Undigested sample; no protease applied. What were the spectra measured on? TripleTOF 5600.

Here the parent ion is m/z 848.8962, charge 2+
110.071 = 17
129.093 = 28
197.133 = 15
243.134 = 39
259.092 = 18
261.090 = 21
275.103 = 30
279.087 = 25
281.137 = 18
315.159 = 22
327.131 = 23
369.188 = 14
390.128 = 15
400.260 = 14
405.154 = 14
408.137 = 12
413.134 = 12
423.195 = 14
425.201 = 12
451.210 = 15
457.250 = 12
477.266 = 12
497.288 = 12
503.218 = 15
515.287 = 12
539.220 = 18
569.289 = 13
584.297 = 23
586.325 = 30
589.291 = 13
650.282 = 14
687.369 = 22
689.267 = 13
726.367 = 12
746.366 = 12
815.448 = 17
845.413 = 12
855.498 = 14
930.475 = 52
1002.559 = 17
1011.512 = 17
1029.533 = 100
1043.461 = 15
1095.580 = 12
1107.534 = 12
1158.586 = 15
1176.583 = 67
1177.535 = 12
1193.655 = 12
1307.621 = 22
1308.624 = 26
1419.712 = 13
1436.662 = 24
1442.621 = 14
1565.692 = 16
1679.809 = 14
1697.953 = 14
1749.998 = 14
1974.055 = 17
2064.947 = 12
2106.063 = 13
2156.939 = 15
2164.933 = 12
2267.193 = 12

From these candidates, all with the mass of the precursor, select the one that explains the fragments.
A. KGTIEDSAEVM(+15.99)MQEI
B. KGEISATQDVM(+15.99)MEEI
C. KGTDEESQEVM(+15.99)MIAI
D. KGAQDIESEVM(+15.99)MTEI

B, sequence KGEISATQDVM(+15.99)MEEI.

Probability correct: 95%
Fragment ions:
m/z 243.13: y2-18
m/z 259.09: EE internal
m/z 261.09: ME internal
m/z 279.09: M(+15.99)M internal
m/z 315.16: b3
m/z 408.14: M(+15.99)ME internal
m/z 497.29: b5-18
m/z 503.22: y4-18
m/z 515.29: b5
m/z 569.29: b6-17
m/z 586.33: b6
m/z 650.28: y5-18
m/z 687.37: b7
m/z 815.45: b8
m/z 930.48: b9
m/z 1011.51: b10-18
m/z 1029.53: b10
m/z 1158.59: b11-18
m/z 1176.58: b11
m/z 1307.62: b12
m/z 1308.62: b12 iso1
m/z 1436.66: b13
m/z 1565.69: b14